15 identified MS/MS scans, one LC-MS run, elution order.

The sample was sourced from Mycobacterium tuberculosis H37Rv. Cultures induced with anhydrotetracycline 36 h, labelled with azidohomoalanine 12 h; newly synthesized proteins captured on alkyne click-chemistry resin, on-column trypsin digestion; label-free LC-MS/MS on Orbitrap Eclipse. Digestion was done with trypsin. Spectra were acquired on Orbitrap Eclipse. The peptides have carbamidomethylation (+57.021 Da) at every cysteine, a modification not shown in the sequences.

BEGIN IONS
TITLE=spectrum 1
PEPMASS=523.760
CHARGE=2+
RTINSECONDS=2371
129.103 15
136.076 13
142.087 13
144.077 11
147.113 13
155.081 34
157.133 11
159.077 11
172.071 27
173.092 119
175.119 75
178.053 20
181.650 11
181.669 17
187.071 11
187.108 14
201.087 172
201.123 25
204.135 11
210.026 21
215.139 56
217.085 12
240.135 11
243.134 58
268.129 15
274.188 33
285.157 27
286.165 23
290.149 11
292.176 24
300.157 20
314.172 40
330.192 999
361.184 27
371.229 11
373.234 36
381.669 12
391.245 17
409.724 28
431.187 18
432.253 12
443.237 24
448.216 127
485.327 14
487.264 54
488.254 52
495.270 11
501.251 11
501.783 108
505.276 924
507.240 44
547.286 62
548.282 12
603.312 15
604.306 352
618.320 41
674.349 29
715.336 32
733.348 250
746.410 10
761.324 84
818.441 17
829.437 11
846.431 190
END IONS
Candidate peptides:
- AELEGVSADR [99%]
Fragment assignments: y(6) = 604.306 | y(7) = 733.348 | y(8) = 846.431 | b(2) = 201.087 | y(4) = 448.216 | a(2) = 173.092 | y(1) = 175.119 | y(5) = 547.286 | b(3) = 314.172 | y(7)-H2O = 715.336 | y(3) = 361.184 | internal-LEG = 300.157 | y(4)-NH3 = 431.187 | y(2) = 290.149

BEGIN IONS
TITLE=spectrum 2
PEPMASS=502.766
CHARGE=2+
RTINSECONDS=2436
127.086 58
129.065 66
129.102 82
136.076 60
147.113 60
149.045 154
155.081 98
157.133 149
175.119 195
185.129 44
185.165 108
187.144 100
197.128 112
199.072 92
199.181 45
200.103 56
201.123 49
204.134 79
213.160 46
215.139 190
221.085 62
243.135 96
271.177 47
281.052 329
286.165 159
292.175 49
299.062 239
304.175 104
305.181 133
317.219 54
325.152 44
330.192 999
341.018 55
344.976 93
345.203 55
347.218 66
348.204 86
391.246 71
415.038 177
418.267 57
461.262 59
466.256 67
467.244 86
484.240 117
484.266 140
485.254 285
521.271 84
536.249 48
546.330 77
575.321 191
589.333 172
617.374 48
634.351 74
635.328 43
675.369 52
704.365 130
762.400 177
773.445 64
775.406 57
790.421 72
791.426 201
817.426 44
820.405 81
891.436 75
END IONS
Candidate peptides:
- ELSEQLSAK [90%]
Fragment assignments: a(2) = 215.139 | y(7) = 762.400 | y(3) = 305.181 | b(2) = 243.135 | y(1)-H2O = 129.102 | y(5) = 546.330 | y(1) = 147.113 | y(4) = 418.267 | y(6) = 675.369 | y(2)-NH3 = 201.123

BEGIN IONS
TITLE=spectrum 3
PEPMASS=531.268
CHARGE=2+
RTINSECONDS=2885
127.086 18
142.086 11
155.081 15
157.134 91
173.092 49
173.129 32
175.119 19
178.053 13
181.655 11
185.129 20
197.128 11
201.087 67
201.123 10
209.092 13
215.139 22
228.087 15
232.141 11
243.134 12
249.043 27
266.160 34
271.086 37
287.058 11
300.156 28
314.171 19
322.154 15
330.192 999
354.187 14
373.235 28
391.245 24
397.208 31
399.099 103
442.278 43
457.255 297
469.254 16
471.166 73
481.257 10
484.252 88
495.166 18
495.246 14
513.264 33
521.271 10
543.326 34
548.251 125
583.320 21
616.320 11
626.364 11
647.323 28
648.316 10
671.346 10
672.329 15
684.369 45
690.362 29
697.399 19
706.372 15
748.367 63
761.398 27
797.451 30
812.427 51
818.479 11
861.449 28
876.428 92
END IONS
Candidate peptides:
- AELTVPEM(ox)R [90%]
Fragment assignments: y(4) = 548.251 | y(4)-CH4SO = 484.252 | b(2) = 201.087 | y(6) = 748.367 | a(2) = 173.092 | y(6)-CH4SO = 684.369 | b(4)-H2O = 397.208 | y(7)-CH4SO = 797.451 | y(5) = 647.323 | y(7) = 861.449 | y(5)-CH4SO = 583.320 | y(1) = 175.119 | b(3) = 314.171 | y(2) = 322.154
Probable second peptide in the scan: AIDAM(ox)TPIGR/2 at m/z 530.78, with b(2) = 185.129 | y(2) = 232.141 | b(3) = 300.156 | y(4) = 442.278 | y(5) = 543.326 | y(6) = 690.362 | y(7) = 761.398 | y(8) = 876.428

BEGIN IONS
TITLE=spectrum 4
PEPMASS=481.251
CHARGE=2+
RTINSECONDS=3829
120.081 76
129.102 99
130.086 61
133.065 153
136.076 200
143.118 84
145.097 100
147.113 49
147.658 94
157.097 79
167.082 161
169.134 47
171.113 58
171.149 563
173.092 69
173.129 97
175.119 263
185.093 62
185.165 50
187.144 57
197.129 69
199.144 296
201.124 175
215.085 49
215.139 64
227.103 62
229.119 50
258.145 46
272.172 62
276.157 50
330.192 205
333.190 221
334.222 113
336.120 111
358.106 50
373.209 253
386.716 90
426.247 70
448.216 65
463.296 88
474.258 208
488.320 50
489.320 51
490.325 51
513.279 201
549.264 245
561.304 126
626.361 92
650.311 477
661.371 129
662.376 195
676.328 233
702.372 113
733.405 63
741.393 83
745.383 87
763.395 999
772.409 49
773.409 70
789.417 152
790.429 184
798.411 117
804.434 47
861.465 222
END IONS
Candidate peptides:
- TALDSAVER [90%]
Fragment assignments: y(1) = 175.119 | y(6) = 676.328 | y(4) = 474.258 | y(7) = 789.417 | y(5) = 561.304 | a(2) = 145.097 | b(2) = 173.092 | y(4)-NH3²⁺ = 229.119
Probable second peptide in the scan: YGDISGPPR/2 at m/z 481.24, with y(2) = 272.172 | b(3) = 336.120 | y(4) = 426.247 | y(5) = 513.279 | y(6) = 626.361 | y(7) = 741.393 | y(8) = 798.411

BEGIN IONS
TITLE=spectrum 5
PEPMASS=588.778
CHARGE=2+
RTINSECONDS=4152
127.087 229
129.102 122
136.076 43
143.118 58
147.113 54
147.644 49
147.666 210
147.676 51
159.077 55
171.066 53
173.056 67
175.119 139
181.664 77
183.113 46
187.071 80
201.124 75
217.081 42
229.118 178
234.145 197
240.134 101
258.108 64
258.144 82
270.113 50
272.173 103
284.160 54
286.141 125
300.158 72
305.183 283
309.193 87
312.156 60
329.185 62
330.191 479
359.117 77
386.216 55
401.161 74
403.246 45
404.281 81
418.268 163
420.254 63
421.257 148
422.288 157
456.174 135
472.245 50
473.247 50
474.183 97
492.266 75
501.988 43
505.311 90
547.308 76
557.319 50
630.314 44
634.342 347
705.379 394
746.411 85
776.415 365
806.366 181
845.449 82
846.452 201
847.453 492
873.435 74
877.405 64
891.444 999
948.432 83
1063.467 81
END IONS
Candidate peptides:
- LDAAGCYGPPR [90%]
Fragment assignments: y(7) = 806.366 | b(2) = 229.118 | y(1) = 175.119 | y(2) = 272.173 | y(9) = 948.432 | y(10) = 1063.467 | a(2) = 201.124 | b(3) = 300.158 | y(8) = 877.405 | immonium Y = 136.076

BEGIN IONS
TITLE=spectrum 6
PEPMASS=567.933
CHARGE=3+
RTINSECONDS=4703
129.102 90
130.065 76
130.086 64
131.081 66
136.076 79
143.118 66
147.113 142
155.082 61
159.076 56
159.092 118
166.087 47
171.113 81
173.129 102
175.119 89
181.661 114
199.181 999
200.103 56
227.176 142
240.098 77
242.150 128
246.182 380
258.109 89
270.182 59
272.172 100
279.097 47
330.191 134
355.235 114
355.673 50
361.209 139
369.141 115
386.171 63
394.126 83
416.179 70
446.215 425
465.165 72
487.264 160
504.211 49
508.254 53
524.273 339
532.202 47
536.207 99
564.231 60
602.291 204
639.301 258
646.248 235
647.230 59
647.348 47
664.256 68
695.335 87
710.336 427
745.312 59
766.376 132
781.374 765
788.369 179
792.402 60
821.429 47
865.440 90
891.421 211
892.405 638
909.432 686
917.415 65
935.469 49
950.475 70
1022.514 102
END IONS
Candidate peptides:
- SAEQIQQEWDTNPR [90%]
Fragment assignments: y(5) = 602.291 | y(6) = 788.369 | y(4) = 487.264 | immonium W = 159.092 | y(2) = 272.172 | y(1) = 175.119 | b(4) = 416.179 | a(2) = 131.081 | y(7) = 917.415 | y(6)-NH3²⁺ = 386.171 | b(2) = 159.076
Probable second peptide in the scan: LIQAADYDVK/2 at m/z 568.30, with y(1) = 147.113 | b(2) = 227.176 | y(2) = 246.182 | b(3) = 355.235 | y(3) = 361.209 | y(4) = 524.273 | y(5) = 639.301 | y(6) = 710.336 | y(7) = 781.374 | y(8) = 909.432 | y(9) = 1022.514

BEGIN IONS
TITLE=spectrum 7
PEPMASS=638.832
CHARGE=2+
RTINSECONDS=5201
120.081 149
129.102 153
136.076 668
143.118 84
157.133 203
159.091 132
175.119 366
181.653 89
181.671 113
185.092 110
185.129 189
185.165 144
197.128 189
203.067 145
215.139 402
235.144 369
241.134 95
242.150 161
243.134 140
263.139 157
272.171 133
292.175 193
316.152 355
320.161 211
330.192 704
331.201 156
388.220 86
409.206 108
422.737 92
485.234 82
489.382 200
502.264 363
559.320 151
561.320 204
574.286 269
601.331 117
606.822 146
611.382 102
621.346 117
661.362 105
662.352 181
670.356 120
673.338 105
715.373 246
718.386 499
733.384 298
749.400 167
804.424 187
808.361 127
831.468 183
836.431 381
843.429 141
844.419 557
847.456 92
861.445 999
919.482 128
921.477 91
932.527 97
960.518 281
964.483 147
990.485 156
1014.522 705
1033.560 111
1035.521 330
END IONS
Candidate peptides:
- VYGIENVPTER [99%]
Fragment assignments: y(9) = 1014.522 | immonium Y = 136.076 | y(7) = 844.419 | a(2) = 235.144 | y(1) = 175.119 | y(4) = 502.264 | y(6) = 715.373 | b(3) = 320.161 | b(2) = 263.139 | y(5) = 601.331 | y(4)-NH3 = 485.234
Probable second peptide in the scan: SDLVGAATSVAER/2 at m/z 638.33, with b(2) = 203.067 | b(3) = 316.152 | y(6) = 662.352 | y(7) = 733.384 | y(8) = 804.424 | y(9) = 861.445 | y(10) = 960.518

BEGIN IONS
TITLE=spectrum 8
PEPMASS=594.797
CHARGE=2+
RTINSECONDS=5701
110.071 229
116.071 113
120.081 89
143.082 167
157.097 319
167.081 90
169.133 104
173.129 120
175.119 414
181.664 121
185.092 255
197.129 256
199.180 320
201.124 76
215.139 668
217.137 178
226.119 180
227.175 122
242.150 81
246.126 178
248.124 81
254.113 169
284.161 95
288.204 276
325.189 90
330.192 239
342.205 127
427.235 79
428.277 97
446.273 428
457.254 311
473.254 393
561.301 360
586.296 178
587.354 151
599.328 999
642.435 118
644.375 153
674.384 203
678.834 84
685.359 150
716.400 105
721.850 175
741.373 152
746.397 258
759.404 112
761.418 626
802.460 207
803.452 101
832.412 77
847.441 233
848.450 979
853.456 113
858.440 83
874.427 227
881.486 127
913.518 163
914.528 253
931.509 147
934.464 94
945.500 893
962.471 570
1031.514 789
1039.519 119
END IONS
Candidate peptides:
- CPECGAILLR [90%]
Fragment assignments: y(1) = 175.119 | y(8)-H2O²⁺ = 457.254 | y(2) = 288.204 | y(7) = 802.460 | y(8) = 931.509 | y(6) = 642.435
Probable second peptide in the scan: AM(ox)GYRELPSSLDSALR/3 at m/z 594.63, with y(4) = 446.273 | y(5) = 561.301 | y(6) = 674.384 | y(7) = 761.418 | y(8) = 848.450 | y(9) = 945.500

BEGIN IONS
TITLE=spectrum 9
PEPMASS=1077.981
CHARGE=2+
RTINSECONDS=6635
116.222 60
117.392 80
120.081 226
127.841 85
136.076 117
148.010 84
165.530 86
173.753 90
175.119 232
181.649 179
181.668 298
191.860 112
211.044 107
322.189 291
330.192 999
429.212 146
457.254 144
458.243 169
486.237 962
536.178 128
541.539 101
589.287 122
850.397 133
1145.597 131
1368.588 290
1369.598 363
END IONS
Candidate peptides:
- (pyro)-QGFLGMAVPEEYGGGGNADFR [90%]
Fragment assignments: b(5) = 486.237 | y(13) 13C = 1369.598 | y(2) = 322.189 | y(13) = 1368.588 | y(1) = 175.119 | immonium F = 120.081 | a(5) = 458.243 | b(4) = 429.212 | immonium Y = 136.076

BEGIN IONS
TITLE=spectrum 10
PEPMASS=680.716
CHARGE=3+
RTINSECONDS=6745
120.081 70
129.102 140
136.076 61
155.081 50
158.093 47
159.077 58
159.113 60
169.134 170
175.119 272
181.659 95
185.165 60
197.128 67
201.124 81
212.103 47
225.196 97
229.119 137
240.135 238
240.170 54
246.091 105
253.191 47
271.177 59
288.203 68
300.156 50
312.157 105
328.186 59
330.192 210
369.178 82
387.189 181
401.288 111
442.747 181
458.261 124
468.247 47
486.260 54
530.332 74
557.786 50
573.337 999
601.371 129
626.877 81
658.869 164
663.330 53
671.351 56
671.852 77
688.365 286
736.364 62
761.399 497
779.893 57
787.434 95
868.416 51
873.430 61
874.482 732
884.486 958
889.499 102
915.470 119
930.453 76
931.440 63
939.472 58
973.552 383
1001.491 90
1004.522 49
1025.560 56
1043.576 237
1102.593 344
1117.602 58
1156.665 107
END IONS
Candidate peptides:
- KITVSTTTGPGIPVDPSITR [90%]
Fragment assignments: y(5) = 573.337 | y(8) = 884.486 | b(18)-NH3²⁺ = 874.482 | y(6) = 688.365 | y(1) = 175.119 | b(11) = 1043.576 | y(8)²⁺ = 442.747 | internal-PV-CO = 169.134 | b(12) = 1156.665 | internal-PVD = 312.157 | b(9) = 889.499 | y(7) = 787.434 | internal-TV = 201.124 | internal-PV = 197.128 | internal-TG = 159.077 | b(11)-H2O = 1025.560 | internal-GP = 155.081 | y(1)-NH3 = 158.093 | internal-GPG = 212.103

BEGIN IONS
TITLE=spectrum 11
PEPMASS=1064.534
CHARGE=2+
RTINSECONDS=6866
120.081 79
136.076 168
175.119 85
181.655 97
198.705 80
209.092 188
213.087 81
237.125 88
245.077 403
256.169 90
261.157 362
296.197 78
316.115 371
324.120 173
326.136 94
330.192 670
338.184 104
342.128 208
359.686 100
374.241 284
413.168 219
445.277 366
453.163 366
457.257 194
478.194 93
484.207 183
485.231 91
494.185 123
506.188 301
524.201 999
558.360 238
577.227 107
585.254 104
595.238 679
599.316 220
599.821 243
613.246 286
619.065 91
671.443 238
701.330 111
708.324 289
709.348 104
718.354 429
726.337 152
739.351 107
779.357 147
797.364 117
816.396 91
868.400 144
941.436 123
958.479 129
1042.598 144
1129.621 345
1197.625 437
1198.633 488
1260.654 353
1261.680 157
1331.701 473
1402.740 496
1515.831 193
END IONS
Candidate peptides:
- EPDEAALAAMSNQELLALGGK [99%]
Fragment assignments: b(5)-H2O = 524.201 | b(6)-H2O = 595.238 | y(14) = 1402.740 | y(13) = 1331.701 | internal-DE = 245.077 | internal-DEA = 316.115 | b(4)-H2O = 453.163 | y(5) = 445.277 | y(3) = 261.157 | y(12) = 1260.654 | y(11) = 1129.621 | b(7)-H2O = 708.324 | b(6) = 613.246 | y(4) = 374.241 | y(7) = 671.443 | y(6) = 558.360 | internal-PDEA = 413.168 | b(3) = 342.128 | y(15) = 1515.831 | b(2)-H2O = 209.092 | internal-PDEAA = 484.207 | b(3)-H2O = 324.120 | b(7) = 726.337 | b(8)-H2O = 779.357 | b(9) = 868.400 | y(10) = 1042.598 | b(8) = 797.364 | a(6) = 585.254 | internal-PD = 213.087

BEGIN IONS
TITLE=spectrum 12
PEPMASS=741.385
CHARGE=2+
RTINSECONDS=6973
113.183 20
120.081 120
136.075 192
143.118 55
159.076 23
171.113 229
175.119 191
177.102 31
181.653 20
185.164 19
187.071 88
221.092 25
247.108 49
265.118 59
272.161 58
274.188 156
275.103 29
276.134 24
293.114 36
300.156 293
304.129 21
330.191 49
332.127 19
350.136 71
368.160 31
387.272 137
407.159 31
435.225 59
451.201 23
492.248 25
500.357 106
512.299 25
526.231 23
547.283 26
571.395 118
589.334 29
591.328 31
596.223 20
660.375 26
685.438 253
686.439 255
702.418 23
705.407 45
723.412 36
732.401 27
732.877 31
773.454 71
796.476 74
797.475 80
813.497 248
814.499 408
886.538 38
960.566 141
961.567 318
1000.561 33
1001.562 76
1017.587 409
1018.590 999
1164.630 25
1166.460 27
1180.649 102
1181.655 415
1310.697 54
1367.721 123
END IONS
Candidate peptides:
- VDDEHLLLVASDR [90%]
Fragment assignments: y(1) = 175.119 | y(7) = 773.454 | y(8) = 886.538 | prec-NH3²⁺ = 732.877 | y(5) = 547.283 | y(6) = 660.375 | y(9)²⁺ = 512.299 | b(5) = 596.223
Probable second peptide in the scan: LGEYGFQNALIVR/2 at m/z 740.40, with b(2) = 171.113 | y(2) = 274.188 | b(3) = 300.156 | y(3) = 387.272 | y(4) = 500.357 | y(5) = 571.395 | y(6) = 685.438 | y(7) = 813.497 | y(8) = 960.566 | y(9) = 1017.587 | y(10) = 1180.649

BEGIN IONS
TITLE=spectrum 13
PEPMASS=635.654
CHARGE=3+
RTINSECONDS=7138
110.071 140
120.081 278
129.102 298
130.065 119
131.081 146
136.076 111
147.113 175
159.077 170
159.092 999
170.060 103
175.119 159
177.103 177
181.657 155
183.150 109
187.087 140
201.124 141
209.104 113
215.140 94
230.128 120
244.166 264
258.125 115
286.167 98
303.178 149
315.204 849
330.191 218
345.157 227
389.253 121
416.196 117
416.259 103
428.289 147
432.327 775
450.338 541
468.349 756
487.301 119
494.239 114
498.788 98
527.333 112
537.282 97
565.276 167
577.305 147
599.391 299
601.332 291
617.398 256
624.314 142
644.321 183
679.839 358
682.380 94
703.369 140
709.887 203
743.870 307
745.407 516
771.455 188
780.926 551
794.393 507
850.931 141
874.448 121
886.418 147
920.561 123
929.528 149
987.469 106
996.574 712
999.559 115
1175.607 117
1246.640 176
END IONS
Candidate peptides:
- GFLTQASEAAGRDPDTLR [90%]
Fragment assignments: y(15)²⁺ = 794.393 | y(13)²⁺ = 679.839 | y(14)²⁺ = 743.870 | y(5) = 601.332 | immonium F = 120.081 | y(12)²⁺ = 644.321 | a(2) = 177.103 | y(1) = 175.119 | y(16)²⁺ = 850.931 | b(2)-H2O = 187.087 | y(3) = 389.253
Probable second peptide in the scan: SAWAAVDAHPEGVSVLPAK/3 at m/z 635.67, with y(1) = 147.113 | b(2) = 159.077 | y(3) = 315.204 | b(3) = 345.157 | b(4) = 416.196 | y(4) = 428.289 | y(10) = 996.574

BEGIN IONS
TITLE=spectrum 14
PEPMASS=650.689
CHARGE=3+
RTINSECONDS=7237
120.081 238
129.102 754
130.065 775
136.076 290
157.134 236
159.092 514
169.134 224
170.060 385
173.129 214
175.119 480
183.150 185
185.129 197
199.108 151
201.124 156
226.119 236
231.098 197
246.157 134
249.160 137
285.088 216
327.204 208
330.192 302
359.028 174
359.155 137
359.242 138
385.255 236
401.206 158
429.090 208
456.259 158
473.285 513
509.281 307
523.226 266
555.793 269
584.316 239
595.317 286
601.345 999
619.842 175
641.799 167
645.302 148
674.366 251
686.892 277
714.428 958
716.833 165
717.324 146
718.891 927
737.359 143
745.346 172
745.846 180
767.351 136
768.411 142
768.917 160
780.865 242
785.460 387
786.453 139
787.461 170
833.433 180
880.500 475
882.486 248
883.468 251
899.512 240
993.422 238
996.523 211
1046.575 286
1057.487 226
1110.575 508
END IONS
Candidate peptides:
- IATEVPTKPVIM(ox)HVEGGR [90%]
Fragment assignments: y(13)²⁺ = 718.891 | y(10) = 1110.575 | y(1) = 175.119 | y(10)-CH4SO = 1046.575 | y(13)-CH4SO²⁺ = 686.892 | y(10)²⁺ = 555.793 | y(16)²⁺ = 883.468 | a(2) = 157.134 | b(2) = 185.129 | y(11)²⁺ = 619.842

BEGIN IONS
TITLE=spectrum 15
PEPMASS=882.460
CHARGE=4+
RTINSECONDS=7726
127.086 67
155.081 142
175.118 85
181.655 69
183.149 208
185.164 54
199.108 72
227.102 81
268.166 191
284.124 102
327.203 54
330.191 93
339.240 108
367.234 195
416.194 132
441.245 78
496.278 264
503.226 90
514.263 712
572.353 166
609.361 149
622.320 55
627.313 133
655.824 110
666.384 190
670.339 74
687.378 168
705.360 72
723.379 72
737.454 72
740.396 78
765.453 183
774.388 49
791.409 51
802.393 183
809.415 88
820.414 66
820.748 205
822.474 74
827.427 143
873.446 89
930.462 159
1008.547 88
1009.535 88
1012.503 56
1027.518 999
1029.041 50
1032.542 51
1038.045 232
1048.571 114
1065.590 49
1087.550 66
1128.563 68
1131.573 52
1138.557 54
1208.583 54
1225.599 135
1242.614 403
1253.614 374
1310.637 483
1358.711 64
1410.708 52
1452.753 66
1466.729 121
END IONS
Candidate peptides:
- VLNNPTTSPFGNPIPGLVELGVGPEPGADDANLVR [99%]
Fragment assignments: y(10) = 1027.518 | y(10)²⁺ = 514.263 | y(13) = 1310.637 | b(12) = 1242.614 | y(12) = 1253.614 | internal-PGLVE = 496.278 | y(21)²⁺ = 1038.045 | internal-PGLV = 367.234 | internal-IPG = 268.166 | y(6) = 687.378 | y(5) = 572.353 | y(9) = 930.462 | internal-PGLVEL = 609.361 | b(8) = 827.427 | internal-PG = 155.081 | b(12)-NH3 = 1225.599 | y(12)²⁺ = 627.313 | internal-PFGN = 416.194 | y(15) = 1466.729 | y(13)²⁺ = 655.824 | internal-GPE = 284.124 | y(8) = 873.446 | b(8)-H2O = 809.415 | y(1) = 175.118 | internal-PE = 227.102 | b(7) = 740.396 | b(4) = 441.245 | internal-PT = 199.108 | y(14)²⁺ = 705.360 | b(11) = 1128.563 | internal-PG-CO = 127.086 | b(14) = 1452.753 | b(6)-NH3 = 622.320 | y(11)-H2O = 1138.557 | b(3) = 327.203 | a(2) = 185.164 | y(21)-H2O²⁺ = 1029.041